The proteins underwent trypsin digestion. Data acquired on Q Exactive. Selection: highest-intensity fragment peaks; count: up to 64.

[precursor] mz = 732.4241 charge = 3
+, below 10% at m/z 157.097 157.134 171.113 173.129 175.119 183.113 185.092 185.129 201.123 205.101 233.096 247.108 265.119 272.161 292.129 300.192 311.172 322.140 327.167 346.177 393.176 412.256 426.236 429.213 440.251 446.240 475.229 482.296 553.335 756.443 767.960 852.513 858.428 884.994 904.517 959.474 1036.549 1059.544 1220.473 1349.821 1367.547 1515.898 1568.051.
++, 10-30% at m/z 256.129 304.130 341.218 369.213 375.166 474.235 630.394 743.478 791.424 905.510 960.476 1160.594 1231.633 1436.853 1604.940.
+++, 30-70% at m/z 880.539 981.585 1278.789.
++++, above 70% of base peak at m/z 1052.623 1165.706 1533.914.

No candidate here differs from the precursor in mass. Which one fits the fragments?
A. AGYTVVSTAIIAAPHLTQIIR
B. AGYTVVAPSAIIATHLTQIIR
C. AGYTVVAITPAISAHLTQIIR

B, i.e. AGYTVVAPSAIIATHLTQIIR. The b and y ion matches total 8 for A, 15 for B and 9 for C.

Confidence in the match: very strong
Fragment ions:
PS-CO internal: 157.097
AI-CO internal: 157.134
VA internal: 171.113
TV-CO internal: 173.129
y1+: 175.119
TV-H2O internal: 183.113
PS internal: 185.092
AI internal: 185.129
TV internal: 201.123
YT-H2O internal: 247.108
APS internal: 256.129
YT internal: 265.119
SAI internal: 272.161
b3+: 292.129
TVV internal: 300.192
GYT-H2O internal: 304.130
GYT internal: 322.140
APSA internal: 327.167
PSAI internal: 369.213
b4-H2O+: 375.166
b4+: 393.176
b5-H2O+: 474.235
PSAII internal: 482.296
PSAIIA internal: 553.335
y5+: 630.394
y6+: 743.478
y16++: 852.513
y7+: 880.539
y8+: 981.585
y9+: 1052.623
y10+: 1165.706
y11+: 1278.789
y12+: 1349.821
y13+: 1436.853
y14-H2O+: 1515.898
y14+: 1533.914
y15+: 1604.940